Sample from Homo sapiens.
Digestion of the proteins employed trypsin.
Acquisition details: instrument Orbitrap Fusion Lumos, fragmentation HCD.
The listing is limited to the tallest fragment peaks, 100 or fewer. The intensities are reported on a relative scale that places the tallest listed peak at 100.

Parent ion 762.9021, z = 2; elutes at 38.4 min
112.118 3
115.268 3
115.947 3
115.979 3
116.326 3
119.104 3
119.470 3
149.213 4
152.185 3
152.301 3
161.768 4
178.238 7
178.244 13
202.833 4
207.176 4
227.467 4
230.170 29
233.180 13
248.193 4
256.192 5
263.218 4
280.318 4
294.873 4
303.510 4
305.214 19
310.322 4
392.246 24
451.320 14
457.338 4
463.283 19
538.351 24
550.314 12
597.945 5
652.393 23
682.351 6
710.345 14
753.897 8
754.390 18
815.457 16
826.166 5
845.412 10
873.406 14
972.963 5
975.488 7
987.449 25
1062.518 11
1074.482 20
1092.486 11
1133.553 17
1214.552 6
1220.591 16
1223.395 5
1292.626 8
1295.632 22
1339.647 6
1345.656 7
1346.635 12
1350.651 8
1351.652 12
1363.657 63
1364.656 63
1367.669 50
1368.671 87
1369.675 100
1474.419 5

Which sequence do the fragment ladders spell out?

Neutral precursor mass: 1523.790 Da, from m/z 762.9021 at charge 2+.

y series, reading in from the C-terminus, initial value water plus a proton (19.018):
y1 451.320: +432.302 = K(+304.21)
y2 538.351: +87.031 = S
y3 652.393: +114.042 = N
y4 815.457: +163.064 = Y
y5 975.488: +160.031 = C(+57.02)
y6 1062.518: +87.030 = S
y7 1133.553: +71.035 = A
Whole peptide (MH+) minus the last y ion: 391.24 = S with the terminal +304.21

b series from the N-terminal end, starting value H+ (1.007):
b1 392.246: +391.239 = S with the terminal +304.21
b2 463.283: +71.037 = A
b3 550.314: +87.031 = S
b4 710.345: +160.031 = C(+57.02)
b5 873.406: +163.061 = Y
b6 987.449: +114.043 = N
b7 1074.482: +87.033 = S
Gap from the last b ion to MH+ - H2O: 432.30 = K(+304.21)

Matched peptide: (tmtpro)-SASC(cam)YNSK(tmtpro). Calculated mass: 1523.790 Da.

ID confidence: confident
Peak identities:
ion	m/z
cleaved tag	305.214
b(1)	392.246
y(1)	451.320
b(2)	463.283
y(2)	538.351
b(3)	550.314
y(3)	652.393
a(4)	682.351
b(4)	710.345
prec-H2O²⁺	753.897
prec-NH3²⁺	754.390
y(4)	815.457
a(5)	845.412
b(5)	873.406
y(5)	975.488
b(6)	987.449
y(6)	1062.518
b(7)	1074.482
y(7)	1133.553